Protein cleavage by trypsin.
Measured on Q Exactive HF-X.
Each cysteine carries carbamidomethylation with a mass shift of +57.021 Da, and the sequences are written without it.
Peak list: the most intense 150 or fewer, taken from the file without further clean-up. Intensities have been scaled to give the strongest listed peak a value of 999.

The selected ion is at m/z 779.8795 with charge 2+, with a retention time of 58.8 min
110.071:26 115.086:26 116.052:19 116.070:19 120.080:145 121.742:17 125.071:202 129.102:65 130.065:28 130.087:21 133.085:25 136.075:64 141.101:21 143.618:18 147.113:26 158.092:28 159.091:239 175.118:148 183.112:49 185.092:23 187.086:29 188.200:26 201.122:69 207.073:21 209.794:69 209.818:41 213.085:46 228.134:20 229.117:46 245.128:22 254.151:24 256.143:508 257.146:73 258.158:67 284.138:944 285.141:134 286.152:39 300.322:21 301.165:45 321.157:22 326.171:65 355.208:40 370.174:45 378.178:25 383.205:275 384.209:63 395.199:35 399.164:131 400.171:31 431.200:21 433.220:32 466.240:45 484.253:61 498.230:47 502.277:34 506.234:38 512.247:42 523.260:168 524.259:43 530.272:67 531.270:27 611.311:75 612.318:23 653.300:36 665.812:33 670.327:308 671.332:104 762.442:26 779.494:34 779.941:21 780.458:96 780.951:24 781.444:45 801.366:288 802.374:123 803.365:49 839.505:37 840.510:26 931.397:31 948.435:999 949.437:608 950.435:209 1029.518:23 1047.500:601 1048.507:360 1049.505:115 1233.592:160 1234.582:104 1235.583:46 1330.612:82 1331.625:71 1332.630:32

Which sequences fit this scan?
{"LDPWVFMFGAGYR": "99%"}

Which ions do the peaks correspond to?
120.080 → immonium F
136.075 → immonium Y
158.092 → y1-NH3
159.091 → immonium W
175.118 → y1
185.092 → int(DP-CO)
201.122 → a2
213.085 → int(DP)
229.117 → b2
256.143 → int(PW-CO)
257.146 → int(PW-CO) 13C
258.158 → int(WV-CO)
284.138 → int(PW)
285.141 → int(PW) 13C
286.152 → int(WV)
321.157 → y2-NH3
326.171 → b3
378.178 → y3-NH3
383.205 → int(PWV)
384.209 → int(PWV) 13C
395.199 → y3
399.164 → int(DPW)
400.171 → int(DPW) 13C
433.220 → int(WVF)
466.240 → y4
484.253 → a4
498.230 → int(DPWV)
506.234 → y5-NH3
512.247 → b4
523.260 → y5
524.259 → y5 13C
530.272 → int(PWVF)
531.270 → int(PWVF) 13C
611.311 → b5
612.318 → b5 13C
653.300 → y6-NH3
670.327 → y6
671.332 → y6 13C
801.366 → y7
802.374 → y7 13C
948.435 → y8
949.437 → y8 13C
950.435 → y8 13C2
1047.500 → y9
1048.507 → y9 13C
1049.505 → y9 13C2

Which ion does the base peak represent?
That peak, m/z 948.435, is y8: the last 8 residues (FMFGAGYR), charge 1+.

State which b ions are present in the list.
b2, b3, b4 and b5.